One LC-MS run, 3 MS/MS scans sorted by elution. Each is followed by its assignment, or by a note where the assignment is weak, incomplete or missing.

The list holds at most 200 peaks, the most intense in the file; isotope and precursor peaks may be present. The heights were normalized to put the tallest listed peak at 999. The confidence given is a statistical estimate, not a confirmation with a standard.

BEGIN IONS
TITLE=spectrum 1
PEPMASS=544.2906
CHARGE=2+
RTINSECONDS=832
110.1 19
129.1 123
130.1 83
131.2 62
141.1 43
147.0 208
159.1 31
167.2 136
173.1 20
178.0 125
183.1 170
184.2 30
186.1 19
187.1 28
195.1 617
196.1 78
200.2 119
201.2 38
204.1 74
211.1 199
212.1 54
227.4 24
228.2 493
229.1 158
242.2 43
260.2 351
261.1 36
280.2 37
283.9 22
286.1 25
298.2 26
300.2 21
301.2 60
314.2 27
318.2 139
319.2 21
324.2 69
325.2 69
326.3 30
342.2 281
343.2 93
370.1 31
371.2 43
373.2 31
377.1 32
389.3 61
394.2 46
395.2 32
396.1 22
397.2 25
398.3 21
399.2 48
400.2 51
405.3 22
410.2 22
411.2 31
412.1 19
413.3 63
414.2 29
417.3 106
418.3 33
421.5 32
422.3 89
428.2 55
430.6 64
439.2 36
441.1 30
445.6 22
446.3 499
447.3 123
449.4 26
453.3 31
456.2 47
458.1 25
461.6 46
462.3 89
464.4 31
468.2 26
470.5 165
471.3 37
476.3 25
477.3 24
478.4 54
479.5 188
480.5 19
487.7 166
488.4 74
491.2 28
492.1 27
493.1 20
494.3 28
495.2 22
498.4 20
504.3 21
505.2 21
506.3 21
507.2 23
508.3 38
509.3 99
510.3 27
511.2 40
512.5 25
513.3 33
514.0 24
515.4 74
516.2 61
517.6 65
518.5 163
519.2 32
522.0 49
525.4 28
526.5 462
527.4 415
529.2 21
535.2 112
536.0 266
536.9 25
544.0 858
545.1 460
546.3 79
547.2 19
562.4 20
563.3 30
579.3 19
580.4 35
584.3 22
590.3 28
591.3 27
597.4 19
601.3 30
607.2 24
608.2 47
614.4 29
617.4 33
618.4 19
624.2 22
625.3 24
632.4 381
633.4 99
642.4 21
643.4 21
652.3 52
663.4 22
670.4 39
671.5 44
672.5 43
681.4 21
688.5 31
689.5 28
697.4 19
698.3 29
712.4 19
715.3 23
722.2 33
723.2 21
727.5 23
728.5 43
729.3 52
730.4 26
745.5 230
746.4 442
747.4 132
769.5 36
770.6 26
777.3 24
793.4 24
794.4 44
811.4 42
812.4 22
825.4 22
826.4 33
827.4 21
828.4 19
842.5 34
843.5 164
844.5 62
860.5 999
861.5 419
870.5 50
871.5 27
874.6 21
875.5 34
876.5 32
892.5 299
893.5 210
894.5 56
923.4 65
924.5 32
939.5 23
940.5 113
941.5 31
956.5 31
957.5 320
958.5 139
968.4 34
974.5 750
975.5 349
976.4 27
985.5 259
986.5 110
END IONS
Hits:
- INNNSVGELK (prob. 99%)
Chemical formula: C45H78N14O17
Calculated monoisotopic mass: 1086.5669 Da
Taxon: Ruminiclostridium cellulolyticum
Precursor neutral mass: 1086.567 Da
Peak annotations: 860.5 -> y8+; 974.5 -> y9+; 446.3 -> y4+; 228.2 -> b2+; 746.4 -> y7+; 861.5 -> y8+ M+1; 632.4 -> y6+; 260.2 -> y2+; 975.5 -> y9+ M+1; 957.5 -> y9-NH3+; 342.2 -> b3+; 147.0 -> y1+; 211.1 -> b2-NH3+; 487.7 -> y9++; 843.5 -> y8-NH3+; 958.5 -> y9-NH3+ M+1; 747.4 -> y7+ M+1; 447.3 -> y4+ M+1; 129.1 -> y1-H2O+; 200.2 -> a2+; 535.2 -> prec-H2O++; 633.4 -> y6+ M+1; 324.2 -> b3-H2O+; 844.5 -> y8-NH3+ M+1; 389.3 -> y3+; 456.2 -> b4+; 728.5 -> y7-H2O+; 439.2 -> b4-NH3+; 956.5 -> y9-H2O+; 314.2 -> a3+; 681.4 -> b7-H2O+; 642.4 -> b6+

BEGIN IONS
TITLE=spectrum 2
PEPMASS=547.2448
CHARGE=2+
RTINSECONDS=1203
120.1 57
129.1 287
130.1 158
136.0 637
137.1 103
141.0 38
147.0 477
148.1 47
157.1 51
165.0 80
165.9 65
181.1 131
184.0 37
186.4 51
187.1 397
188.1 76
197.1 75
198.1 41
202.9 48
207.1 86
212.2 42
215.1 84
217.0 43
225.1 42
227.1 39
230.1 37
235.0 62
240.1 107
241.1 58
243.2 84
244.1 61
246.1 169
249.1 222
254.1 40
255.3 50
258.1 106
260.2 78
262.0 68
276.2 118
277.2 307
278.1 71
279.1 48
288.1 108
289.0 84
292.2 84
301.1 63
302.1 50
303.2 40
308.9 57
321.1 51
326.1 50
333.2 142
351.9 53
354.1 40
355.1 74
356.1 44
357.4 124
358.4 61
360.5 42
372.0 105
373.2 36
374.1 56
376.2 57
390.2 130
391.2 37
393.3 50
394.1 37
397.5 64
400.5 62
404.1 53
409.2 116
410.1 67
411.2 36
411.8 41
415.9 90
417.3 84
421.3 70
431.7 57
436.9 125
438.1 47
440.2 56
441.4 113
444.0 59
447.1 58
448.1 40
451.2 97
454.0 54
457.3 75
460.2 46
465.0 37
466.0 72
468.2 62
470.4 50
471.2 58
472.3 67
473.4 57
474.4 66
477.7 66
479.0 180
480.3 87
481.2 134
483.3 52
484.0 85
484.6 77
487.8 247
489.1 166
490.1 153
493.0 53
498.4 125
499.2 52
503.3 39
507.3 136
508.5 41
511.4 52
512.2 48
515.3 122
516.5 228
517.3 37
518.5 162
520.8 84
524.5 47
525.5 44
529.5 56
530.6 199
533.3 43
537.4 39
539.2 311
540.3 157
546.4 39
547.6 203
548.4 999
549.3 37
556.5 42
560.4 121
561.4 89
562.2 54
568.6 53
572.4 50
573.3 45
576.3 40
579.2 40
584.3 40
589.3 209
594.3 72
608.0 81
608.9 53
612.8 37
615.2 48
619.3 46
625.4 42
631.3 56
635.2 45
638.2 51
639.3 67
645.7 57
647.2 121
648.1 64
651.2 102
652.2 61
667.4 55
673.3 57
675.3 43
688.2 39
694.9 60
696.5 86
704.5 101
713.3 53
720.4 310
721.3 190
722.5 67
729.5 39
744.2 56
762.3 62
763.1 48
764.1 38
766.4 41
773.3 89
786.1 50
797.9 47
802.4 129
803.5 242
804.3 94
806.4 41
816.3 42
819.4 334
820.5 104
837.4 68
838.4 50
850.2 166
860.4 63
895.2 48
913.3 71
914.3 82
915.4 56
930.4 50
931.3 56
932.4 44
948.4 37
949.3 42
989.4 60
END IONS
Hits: no reliable match
Precursor neutral mass: 1092.475 Da

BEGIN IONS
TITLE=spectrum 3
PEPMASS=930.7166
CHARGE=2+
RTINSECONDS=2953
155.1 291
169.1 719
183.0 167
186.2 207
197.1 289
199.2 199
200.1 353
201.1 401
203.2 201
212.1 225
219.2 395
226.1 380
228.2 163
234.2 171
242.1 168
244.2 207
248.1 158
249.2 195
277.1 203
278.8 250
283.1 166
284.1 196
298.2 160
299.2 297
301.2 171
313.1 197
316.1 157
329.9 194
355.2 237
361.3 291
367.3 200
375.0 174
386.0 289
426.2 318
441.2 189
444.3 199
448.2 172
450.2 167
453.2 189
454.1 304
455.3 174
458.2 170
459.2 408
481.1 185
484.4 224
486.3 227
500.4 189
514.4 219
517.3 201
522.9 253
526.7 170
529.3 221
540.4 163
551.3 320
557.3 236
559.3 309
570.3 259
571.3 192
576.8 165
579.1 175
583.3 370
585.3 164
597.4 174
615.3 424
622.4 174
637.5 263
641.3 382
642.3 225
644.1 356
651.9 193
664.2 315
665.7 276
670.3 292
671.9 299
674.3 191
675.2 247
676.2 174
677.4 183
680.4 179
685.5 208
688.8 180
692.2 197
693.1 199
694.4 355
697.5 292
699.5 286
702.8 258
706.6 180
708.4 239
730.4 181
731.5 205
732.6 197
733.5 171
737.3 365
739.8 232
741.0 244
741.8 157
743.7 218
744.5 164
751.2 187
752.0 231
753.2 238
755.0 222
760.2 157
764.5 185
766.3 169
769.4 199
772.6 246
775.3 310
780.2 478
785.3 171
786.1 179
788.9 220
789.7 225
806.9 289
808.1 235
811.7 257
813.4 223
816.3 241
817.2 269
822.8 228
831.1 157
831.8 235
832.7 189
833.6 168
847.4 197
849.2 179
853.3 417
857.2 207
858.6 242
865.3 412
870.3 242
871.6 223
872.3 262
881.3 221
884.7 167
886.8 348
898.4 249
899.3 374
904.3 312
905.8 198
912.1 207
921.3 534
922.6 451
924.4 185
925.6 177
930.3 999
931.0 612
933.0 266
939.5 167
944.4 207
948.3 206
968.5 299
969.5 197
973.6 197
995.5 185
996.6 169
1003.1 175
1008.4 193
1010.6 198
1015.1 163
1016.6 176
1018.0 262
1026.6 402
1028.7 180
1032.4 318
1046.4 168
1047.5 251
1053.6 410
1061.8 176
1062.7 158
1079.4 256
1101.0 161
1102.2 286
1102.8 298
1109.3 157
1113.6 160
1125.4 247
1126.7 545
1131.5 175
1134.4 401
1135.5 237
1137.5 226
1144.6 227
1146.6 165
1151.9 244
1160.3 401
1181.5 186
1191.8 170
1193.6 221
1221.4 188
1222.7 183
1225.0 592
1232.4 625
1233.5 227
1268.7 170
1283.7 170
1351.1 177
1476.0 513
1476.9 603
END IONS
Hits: no confident match
Precursor neutral mass: 1859.419 Da

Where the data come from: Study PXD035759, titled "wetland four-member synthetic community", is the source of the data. Sample conditions: organism: Ruminiclostridium cellulolyticum + Desulfovibrio vulgaris + Methanospirillum hungatei + Methanosaeta concilii; strain: H10 + Hildenborough + JF-1 + GP6; material: cells (quad-culture cell pellet); medium: modified VM medium with 10 g/L cellulose. Digest: trypsin. Instrument = LTQ Orbitrap Elite; fragmentation = HCD. The fragment scans are low resolution (about ±0.5 m/z).